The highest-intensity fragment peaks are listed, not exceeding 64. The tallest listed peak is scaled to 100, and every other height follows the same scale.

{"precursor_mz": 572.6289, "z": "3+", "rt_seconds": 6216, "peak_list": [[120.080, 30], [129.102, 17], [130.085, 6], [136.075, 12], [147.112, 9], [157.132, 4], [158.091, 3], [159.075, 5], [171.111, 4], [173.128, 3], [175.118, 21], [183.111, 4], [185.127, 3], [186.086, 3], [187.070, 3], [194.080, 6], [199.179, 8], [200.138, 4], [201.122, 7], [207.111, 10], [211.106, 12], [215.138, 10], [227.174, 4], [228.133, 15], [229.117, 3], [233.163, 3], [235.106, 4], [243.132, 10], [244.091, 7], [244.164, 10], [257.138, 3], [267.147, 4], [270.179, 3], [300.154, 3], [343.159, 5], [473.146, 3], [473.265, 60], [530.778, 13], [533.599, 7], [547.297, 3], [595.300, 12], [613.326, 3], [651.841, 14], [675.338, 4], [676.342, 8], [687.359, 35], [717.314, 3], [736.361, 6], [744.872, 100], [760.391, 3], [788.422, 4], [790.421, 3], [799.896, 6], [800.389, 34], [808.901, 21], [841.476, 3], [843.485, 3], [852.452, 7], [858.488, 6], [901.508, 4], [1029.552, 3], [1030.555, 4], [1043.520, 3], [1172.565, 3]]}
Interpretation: VQDALEDLREIQMR [99%]
Formula: C71H122N22O25S; Backbone bonds with an ion: 10 of 13; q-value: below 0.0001; Precursor neutral mass: 1714.865 Da
Fragment assignments: 744.872 [y12++]; 473.265 [y7++]; 687.359 [y11++]; 800.389 [y13-NH3++]; 175.118 [y1]; 808.901 [y13++]; 228.133 [b2]; 651.841 [y10++]; 530.778 [y8++]; 595.300 [y9++]; 211.106 [b2-NH3]; 215.138 [internal LE-CO]; 243.132 [internal LE]; 676.342 [y5]; 244.091 [internal QD]; 201.122 [internal DL-CO]; 736.361 [y12-NH3++]; 799.896 [y13-H2O++]; 343.159 [b3]; 159.075 [internal DA-CO]; 157.132 [internal AL-CO]; 200.138 [a2]; 1172.565 [y9-NH3]; 547.297 [y4]; 229.117 [internal DL]; 1043.520 [y8-NH3]; 300.154 [internal DAL]; 158.091 [y1-NH3]; 187.070 [internal DA]; 185.127 [internal AL]

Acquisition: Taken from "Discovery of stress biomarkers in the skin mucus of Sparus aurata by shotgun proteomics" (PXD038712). The origin of the sample is Sparus aurata. Sample details: material: skin mucus; treatment: repeated net-handling. The sample was digested using trypsin. Analysis was carried out on Q Exactive.